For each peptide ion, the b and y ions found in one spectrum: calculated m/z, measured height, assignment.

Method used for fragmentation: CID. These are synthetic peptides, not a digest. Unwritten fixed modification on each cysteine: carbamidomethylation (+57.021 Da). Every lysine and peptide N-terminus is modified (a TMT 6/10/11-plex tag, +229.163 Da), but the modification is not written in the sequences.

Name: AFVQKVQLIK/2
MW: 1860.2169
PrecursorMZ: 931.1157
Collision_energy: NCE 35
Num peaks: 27
301.207 107 b1
376.276 806 y1
448.276 226 b2
489.360 387 y2
516.834 64 b5 2+
547.344 247 b3
566.368 11 b6 2+
593.918 32 y6 2+
602.444 344 y3
630.397 451 b7 2+
657.947 118 y7 2+
675.403 140 b4
686.939 516 b8 2+
707.482 247 y8 2+
730.502 483 y4
743.482 526 b9 2+
781.016 408 y9 2+
829.571 290 y5
1032.661 354 b5
1131.729 483 b6
1186.829 215 y6
1259.788 451 b7
1314.887 430 y7
1372.872 333 b8
1413.956 150 y8
1485.956 999 b9
1561.024 140 y9

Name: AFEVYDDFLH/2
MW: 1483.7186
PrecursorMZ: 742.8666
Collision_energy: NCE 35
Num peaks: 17
269.161 90 y2
301.207 50 b1
416.229 110 y3
448.276 50 b2
531.256 150 y4
577.318 120 b3
646.283 40 y5
676.387 270 b4
809.346 40 y6
839.450 90 b5
908.415 50 y7
954.477 310 b6
1037.457 10 y8
1069.504 529 b7
1184.526 30 y9
1216.572 430 b8
1329.656 999 b9

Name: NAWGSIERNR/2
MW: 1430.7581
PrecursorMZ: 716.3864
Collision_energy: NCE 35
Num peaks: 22
289.162 214 y2
344.213 285 b1
387.714 178 y6 2+
415.250 321 b2
416.225 71 y7 2+
445.263 285 y3
544.783 107 y9 2+
572.309 321 b8 2+
574.306 107 y4
601.330 321 b3
629.331 999 b9 2+
658.351 285 b4
687.390 963 y5
745.383 178 b5
774.422 107 y6
831.443 178 y7
858.467 178 b6
987.510 749 b7
1017.522 107 y8
1088.560 107 y9
1143.611 143 b8
1257.654 321 b9

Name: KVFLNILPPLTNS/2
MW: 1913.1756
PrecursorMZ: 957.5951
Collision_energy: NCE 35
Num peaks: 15
531.277 30 y5
587.428 70 b1
628.330 200 y6
643.934 170 b7 2+
692.460 30 b8 2+
741.414 10 y7
797.528 30 b10 2+
833.565 20 b3
848.052 70 b11 2+
905.074 90 b12 2+
946.649 20 b4
1060.692 20 b5
1173.776 110 b6
1286.860 999 b7
1383.913 10 b8

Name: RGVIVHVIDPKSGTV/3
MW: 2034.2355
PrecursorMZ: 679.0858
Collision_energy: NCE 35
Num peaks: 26
328.226 20 b4 2+
377.760 50 b5 2+
386.271 30 b1
409.253 50 y6 2+
443.293 10 b2
446.290 609 b6 2+
495.824 509 b7 2+
523.308 10 y8 2+
542.361 140 b3
552.366 340 b8 2+
572.842 20 y9 2+
609.880 999 b9 2+
641.372 40 y10 2+
655.445 50 b4
658.406 40 b10 2+
720.445 20 y5
747.448 10 y12 2+
754.514 200 b5
817.498 899 y6
825.493 20 y14 2+
891.573 100 b6
932.525 250 y7
990.641 20 b7
1045.609 230 y8
1144.677 60 y9
1218.752 30 b9

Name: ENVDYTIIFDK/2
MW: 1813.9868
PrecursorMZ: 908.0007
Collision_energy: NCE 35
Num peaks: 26
359.213 529 b1
376.276 999 y1
432.773 20 y5 2+
473.256 50 b2
483.297 10 y6 2+
491.303 30 y2
564.829 10 y7 2+
572.324 140 b3
622.342 20 y8 2+
638.371 20 y3
671.876 20 y9 2+
687.351 30 b4
728.898 40 y10 2+
751.455 90 y4
850.414 250 b5
864.539 180 y5
951.462 90 b6
965.587 20 y6
1064.546 30 b7
1128.650 20 y7
1177.630 10 b8
1243.677 959 y8
1324.699 30 b9
1342.746 30 y9
1439.726 240 b10
1456.788 390 y10

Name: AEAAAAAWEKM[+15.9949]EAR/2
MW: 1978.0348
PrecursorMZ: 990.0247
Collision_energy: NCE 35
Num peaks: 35
301.207 80 b1
375.199 70 y3
430.250 410 b2
501.287 390 b3
522.234 50 y4
572.324 579 b4
597.811 20 y7 2+
633.329 20 y8 2+
643.361 699 b5
668.848 40 y9 2+
704.366 30 y10 2+
714.398 689 b6
729.411 150 b10 2+
739.885 60 y11 2+
775.403 310 y12 2+
785.435 659 b7
802.929 60 b11 2+
839.925 110 y13 2+
867.450 80 b12 2+
879.492 999 y5
902.969 300 b13 2+
971.515 529 b8
1008.535 130 y6
1100.557 589 b9
1194.614 300 y7
1265.651 280 y8
1336.688 190 y9
1407.725 180 y10
1457.815 180 b10
1478.762 130 y11
1549.799 100 y12
1604.851 30 b11
1678.842 60 y13
1733.893 190 b12
1804.930 110 b13

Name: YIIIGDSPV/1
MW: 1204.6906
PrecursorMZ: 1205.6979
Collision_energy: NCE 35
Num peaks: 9
393.234 70 b1
506.318 150 b2
587.304 10 y6
619.402 290 b3
732.486 280 b4
789.507 80 b5
904.534 999 b6
991.566 699 b7
1088.619 40 b8

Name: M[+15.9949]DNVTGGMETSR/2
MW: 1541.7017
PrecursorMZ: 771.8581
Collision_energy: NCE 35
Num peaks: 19
262.151 30 y2
363.199 230 y3
377.206 50 b1
492.241 440 y4
606.275 60 b3
623.282 40 y5
680.303 80 y6
705.344 150 b4
737.325 180 y7
806.392 60 b5
838.372 230 y8
863.413 50 b6
920.435 80 b7
937.441 90 y9
1051.484 999 y10
1166.511 150 y11
1180.518 150 b9
1281.565 40 b10
1368.597 30 b11

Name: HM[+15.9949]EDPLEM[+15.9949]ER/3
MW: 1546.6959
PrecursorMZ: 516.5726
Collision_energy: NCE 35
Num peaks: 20
175.119 10 y1
257.636 40 b2 2+
322.157 60 b3 2+
367.229 70 b1
379.671 999 b4 2+
395.692 380 y6 2+
428.197 100 b5 2+
451.197 40 y3
453.205 30 y7 2+
484.739 80 b6 2+
549.260 30 b7 2+
580.240 120 y4
591.244 40 y9 2+
622.778 20 b8 2+
643.307 20 b3
687.299 20 b9 2+
693.324 40 y5
758.334 150 b4
790.376 340 y6
905.403 20 y7

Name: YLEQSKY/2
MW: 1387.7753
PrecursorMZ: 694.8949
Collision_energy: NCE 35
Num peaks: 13
377.718 10 y4 2+
393.234 519 b1
498.782 40 y6 2+
506.318 370 b2
539.339 999 y2
604.358 999 b6 2+
626.371 300 y3
635.360 559 b3
754.430 480 y4
763.419 240 b4
850.451 120 b5
883.472 490 y5
996.556 619 y6